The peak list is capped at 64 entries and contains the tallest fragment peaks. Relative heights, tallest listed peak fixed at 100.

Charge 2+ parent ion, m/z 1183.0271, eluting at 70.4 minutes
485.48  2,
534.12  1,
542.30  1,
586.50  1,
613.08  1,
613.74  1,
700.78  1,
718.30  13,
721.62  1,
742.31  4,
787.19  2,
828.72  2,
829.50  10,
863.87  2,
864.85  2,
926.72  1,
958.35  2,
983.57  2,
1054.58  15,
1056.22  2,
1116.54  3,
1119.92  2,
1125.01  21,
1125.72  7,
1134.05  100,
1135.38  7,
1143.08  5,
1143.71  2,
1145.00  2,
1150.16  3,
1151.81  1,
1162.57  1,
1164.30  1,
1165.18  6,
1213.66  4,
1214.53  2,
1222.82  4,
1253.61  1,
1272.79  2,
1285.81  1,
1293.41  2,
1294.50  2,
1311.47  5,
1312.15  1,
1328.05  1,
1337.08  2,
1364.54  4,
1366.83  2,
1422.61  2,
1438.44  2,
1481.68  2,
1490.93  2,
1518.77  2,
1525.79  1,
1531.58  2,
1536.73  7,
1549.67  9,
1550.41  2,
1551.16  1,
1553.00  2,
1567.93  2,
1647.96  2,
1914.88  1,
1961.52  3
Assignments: y6 = 718.30, y9 +GNS[Phospho] = 1056.22, y12 +PAS = 1311.47, y14 +PQ = 1536.73, b6 = 742.31, b7 +S = 829.50, b9 +PQ = 1054.58, b11 +PA = 1222.82, b13 +SG = 1366.83, b15 +NS[Phospho] = 1647.96, y9-H3PO4 = 958.35, y11-H3PO4 = 1116.54, y12-H3PO4 = 1213.66, y12-H2O = 1293.41, y15-H3PO4 = 1525.79, b15-H3PO4 = 1549.67, parent-H3PO4²⁺ = 1134.05
Matches:
1. [TMT6plex]-LAAGAESPQPASGNS[Phospho]PSEDDR - very high
PTMs: a TMT 6/10/11-plex tag on the N-terminus and phosphorylation on S15; Monoisotopic mass: 2364.0434 Da; Precursor error: -1.6 ppm; Bonds covered: 7 of 20; Source protein: Protein kinase C epsilon type (Prkce, P16054); Position in protein: 323-343; Taxon: Mus musculus; Precursor neutral mass: 2364.040 Da

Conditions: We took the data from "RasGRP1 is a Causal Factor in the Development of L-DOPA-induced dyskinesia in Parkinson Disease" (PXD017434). Source organism: Mus musculus. Sample details: material: striatum; treatment: L-DOPA; extract: phosphopeptide enrichment (Fe-NTA). The protease here was trypsin. Mass spectrometer Orbitrap Fusion, fragmentation CID. Expect fragment mass errors of up to 0.5 m/z.